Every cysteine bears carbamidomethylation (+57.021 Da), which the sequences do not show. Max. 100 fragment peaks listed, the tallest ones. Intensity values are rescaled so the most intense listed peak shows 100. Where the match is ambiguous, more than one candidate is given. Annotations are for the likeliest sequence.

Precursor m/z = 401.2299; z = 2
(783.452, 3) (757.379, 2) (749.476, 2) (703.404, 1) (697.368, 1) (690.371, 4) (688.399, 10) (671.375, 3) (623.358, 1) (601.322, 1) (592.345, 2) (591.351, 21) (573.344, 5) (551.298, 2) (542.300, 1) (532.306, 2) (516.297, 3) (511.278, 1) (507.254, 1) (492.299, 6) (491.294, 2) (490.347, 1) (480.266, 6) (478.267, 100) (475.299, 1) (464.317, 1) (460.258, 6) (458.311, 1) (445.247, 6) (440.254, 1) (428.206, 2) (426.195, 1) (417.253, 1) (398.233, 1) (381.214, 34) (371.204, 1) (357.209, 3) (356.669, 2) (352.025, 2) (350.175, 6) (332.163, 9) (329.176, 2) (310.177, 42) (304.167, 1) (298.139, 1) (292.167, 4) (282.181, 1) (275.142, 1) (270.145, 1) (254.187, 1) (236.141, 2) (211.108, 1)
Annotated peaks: 310.177 = y2 +YK; 381.214 = y3 +A; 478.267 = y4 +P; 591.351 = y5 +L; 211.108 = b2 +(pyro)-QV; 292.167 = y2-H2O; 460.258 = y4-H2O; 282.181 = internal LPA; 332.163 = internal PAY; 445.247 = internal LPAY
Interpretation: (pyro)-QVLPAYK
Chance of being right: 99%
Monoisotopic mass: 800.4432 Da
Precursor mass error: +2.5 ppm
Bonds covered: 4 of 6
Observed mass: 800.445 Da
Order not fixed by the main ion series: Q1-V2, Y6-K7

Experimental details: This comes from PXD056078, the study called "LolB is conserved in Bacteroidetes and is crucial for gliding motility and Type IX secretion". Biological source: Flavobacterium johnsoniae. Enzyme used for proteolysis: trypsin. The mass spectrometer was timsTOF Pro.